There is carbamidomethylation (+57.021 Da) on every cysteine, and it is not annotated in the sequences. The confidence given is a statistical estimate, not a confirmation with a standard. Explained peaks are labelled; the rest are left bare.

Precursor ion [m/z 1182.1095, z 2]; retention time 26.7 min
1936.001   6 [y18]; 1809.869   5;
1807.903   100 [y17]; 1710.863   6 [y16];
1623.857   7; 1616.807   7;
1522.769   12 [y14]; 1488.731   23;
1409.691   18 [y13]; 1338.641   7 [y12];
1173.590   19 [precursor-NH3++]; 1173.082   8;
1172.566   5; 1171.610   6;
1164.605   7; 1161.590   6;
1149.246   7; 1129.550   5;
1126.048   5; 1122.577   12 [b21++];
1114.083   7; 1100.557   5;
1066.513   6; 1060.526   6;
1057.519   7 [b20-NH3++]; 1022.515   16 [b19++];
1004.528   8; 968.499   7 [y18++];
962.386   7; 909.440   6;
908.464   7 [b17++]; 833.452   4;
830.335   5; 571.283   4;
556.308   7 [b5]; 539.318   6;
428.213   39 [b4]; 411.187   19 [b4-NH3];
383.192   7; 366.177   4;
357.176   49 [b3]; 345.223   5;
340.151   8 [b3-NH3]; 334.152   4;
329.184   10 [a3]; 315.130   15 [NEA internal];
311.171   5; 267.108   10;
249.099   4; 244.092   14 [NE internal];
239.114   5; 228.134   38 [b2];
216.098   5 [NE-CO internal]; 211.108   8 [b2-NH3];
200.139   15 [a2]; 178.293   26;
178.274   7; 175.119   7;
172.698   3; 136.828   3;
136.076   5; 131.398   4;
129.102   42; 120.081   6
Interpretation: LNEAKPSTIATSMRDSLIDSLT
Certainty: 0.99
Modifications: none
Calculated mass: 2362.2050 Da
Precursor error: -0.2 ppm
Share of listed intensity explained: 59%
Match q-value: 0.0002
Protein: Eukaryotic translation initiation factor 6 (Eif6, O55135)
Species: Mus musculus
Precursor neutral mass: 2362.204 Da

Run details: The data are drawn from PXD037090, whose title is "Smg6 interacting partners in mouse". Biological source: Mus musculus. Recorded for this sample: material: chromatoid body from testis; genotype: control (Smg6 floxed, Ngn3-Cre negative); extract: DDX4 immunoprecipitation (chromatoid body isolation). The protease used was trypsin. Run on LTQ Orbitrap Elite, fragmented with HCD.